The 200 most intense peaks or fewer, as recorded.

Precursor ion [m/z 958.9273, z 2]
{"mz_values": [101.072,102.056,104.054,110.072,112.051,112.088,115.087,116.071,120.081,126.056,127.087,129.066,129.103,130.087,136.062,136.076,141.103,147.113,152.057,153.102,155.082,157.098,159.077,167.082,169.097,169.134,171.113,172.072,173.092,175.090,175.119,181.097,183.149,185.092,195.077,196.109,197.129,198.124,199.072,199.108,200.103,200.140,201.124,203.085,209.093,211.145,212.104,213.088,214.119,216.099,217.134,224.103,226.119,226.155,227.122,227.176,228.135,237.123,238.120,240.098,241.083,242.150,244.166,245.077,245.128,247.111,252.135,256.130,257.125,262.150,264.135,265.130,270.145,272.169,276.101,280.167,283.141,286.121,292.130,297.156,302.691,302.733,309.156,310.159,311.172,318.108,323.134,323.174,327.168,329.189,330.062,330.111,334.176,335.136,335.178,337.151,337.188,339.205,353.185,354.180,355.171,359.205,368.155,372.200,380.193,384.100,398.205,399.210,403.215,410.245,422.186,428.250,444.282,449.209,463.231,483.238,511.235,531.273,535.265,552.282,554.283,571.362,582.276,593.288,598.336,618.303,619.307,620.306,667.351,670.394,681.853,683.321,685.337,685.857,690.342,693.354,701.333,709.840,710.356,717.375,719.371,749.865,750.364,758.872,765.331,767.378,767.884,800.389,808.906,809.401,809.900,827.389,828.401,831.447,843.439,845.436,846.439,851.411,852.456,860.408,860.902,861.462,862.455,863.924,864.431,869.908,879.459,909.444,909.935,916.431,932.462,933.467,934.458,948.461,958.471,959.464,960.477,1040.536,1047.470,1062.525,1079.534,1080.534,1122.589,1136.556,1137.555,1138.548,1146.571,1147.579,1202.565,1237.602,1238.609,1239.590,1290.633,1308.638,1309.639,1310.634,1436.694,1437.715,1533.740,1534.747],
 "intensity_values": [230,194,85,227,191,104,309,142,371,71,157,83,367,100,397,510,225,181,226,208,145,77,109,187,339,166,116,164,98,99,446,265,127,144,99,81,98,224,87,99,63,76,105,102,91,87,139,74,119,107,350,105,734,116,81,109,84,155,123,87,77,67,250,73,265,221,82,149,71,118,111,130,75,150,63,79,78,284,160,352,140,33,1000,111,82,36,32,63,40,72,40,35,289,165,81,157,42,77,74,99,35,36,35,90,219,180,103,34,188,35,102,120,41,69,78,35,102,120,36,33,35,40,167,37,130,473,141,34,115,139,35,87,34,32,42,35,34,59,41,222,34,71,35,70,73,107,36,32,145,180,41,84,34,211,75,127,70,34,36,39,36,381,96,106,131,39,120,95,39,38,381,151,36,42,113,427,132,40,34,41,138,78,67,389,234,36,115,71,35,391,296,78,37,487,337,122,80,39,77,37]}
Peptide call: AMT(+79.97)PQATGFSQVSQRPM
ID confidence: near certain, 99%
PTMs: phosphorylation on T3
Chemical formula: C77H126N23O28PS2
Cleavages seen: 14 of 16
Source protein: Actin-related protein 2/3 complex subunit 5 (NCU03438, Q1K5B4)
Residues: 150-166
Species: Neurospora crassa
Residues the ladder does not order: A1-M2, P16-M17
Matched peaks: 101.072 [imm(Q)]; 104.054 [imm(M)]; 112.088 [imm(R-NH3)]; 120.081 [imm(F)]; 175.090 [a2]; 203.085 [b2]; 247.111 [y2]; 286.121 [b3-H3PO4]; 292.130 [int. GFS]; 297.156 [int. PQA]; 372.200 [int. SQR]; 384.100 [b3]; 398.205 [int. PQAT]; 399.210 [int. PQAT isotope]; 403.215 [y3]; 511.235 [b5-H3PO4]; 531.273 [y4]; 582.276 [b6-H3PO4]; 618.303 [y5]; 619.307 [y5 isotope]; 620.306 [y5 2nd isotope]; 683.321 [b7-H3PO4]; 709.840 [y13-H2O++]; 717.375 [y6]; 758.872 [y14-NH3++]; 767.378 [y14++]; 767.884 [y14++ isotope]; 808.906 [y15-H3PO4++]; 809.401 [y15-H3PO4++ isotope]; 809.900 [y15-H3PO4++ 2nd isotope]; 845.436 [y7]; 846.439 [y7 isotope]; 932.462 [y8]; 933.467 [y8 isotope]; 1079.534 [y9]; 1080.534 [y9 isotope]; 1136.556 [y10]; 1137.555 [y10 isotope]; 1237.602 [y11]; 1238.609 [y11 isotope]; 1290.633 [y12-H2O]; 1308.638 [y12]; 1309.639 [y12 isotope]; 1310.634 [y12 2nd isotope]; 1436.694 [y13]; 1533.740 [y14]; 1534.747 [y14 isotope]

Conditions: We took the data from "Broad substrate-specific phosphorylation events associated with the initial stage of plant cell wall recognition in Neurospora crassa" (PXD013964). The analysed material came from Neurospora crassa. Sample conditions: strain: FGSC 2489; genotype: wild type; medium: Vogel's salts, pre-grown on 2% sucrose; treatment: D-xylose; dose: 2 mM; time: 2 minute; extract: IMAC phosphopeptide enrichment. Proteins were cut into peptides with trypsin. Acquisition was done on Q Exactive.